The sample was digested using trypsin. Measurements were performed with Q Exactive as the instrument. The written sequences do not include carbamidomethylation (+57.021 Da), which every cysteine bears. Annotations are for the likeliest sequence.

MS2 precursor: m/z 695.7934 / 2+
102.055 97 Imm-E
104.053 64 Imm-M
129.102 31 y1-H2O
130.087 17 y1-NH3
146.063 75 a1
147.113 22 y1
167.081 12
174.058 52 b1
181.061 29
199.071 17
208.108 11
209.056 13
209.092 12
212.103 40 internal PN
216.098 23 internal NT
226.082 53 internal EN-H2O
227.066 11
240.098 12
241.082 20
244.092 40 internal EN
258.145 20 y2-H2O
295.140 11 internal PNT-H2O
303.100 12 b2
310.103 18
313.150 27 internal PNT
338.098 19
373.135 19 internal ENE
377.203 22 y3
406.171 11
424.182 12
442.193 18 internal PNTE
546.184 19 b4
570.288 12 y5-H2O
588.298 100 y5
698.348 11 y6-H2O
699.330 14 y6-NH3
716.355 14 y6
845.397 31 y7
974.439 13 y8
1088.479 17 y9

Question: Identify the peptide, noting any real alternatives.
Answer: (ac)-MENEEQPNTEK, probability 0.99

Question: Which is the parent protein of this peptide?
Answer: Heat shock factor binding protein 1, putative (Bm1_07370, A8NQ42), residues 1 to 11 (not unique: other genes encoding it, 1).

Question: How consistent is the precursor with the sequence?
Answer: That is an error of +0.3 ppm, since the calculated m/z is 695.7932.